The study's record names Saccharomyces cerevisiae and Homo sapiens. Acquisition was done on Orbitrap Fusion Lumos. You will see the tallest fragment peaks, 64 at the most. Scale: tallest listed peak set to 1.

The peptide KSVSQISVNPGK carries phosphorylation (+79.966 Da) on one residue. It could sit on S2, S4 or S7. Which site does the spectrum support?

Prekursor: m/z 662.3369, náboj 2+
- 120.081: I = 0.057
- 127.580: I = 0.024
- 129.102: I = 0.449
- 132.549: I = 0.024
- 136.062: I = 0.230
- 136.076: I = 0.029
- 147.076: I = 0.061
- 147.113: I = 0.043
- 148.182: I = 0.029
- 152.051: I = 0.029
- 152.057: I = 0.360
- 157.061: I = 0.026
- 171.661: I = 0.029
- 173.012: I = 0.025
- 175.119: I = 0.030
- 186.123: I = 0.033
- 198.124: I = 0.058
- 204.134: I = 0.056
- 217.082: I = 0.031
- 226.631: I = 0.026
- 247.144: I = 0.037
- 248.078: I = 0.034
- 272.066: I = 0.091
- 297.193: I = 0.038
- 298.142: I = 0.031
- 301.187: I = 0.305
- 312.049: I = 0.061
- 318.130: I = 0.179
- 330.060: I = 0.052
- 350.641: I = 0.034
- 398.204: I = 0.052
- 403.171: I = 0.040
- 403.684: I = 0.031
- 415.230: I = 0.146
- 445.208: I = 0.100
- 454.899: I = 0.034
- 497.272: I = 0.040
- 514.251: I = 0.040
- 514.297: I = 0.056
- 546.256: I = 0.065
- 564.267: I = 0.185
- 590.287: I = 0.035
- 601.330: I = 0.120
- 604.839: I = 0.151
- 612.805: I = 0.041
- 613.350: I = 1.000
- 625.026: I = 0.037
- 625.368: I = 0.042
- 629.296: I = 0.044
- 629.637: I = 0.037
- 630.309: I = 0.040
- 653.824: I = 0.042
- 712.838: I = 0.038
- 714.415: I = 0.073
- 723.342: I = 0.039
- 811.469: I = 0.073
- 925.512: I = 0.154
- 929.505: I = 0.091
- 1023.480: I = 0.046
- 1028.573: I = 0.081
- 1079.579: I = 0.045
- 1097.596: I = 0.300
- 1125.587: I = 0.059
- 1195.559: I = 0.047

KS(ph)VSQISVNPGK, modified at S2. ion(s): y9 at 929.505 and y10 at 1028.573 | fits: S2 | does not fit: S4. The evidence from y6 at 601.330, y9 at 929.505 and y10 at 1028.573 fits S2 and not S7.

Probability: 0.98
Annotated peaks: parent-H3PO4^2 = 613.350, y1-H2O = 129.102, y3 = 301.187, y11-H3PO4 = 1097.596, b9-H3PO4 = 925.512, y4 = 415.230, y6 = 601.330, y9 = 929.505, y10 = 1028.573, y7 = 714.415, b8-H3PO4 = 811.469, b2-H3PO4 = 198.124, y2 = 204.134, y5 = 514.297, y4-NH3 = 398.204, b9 = 1023.480, b11-H3PO4 = 1079.579, y1 = 147.113, b6-H3PO4 = 625.368, parent-NH3^2 = 653.824, y5-NH3 = 497.272, b6 = 723.342, b3-H3PO4 = 297.193, y2-H2O = 186.123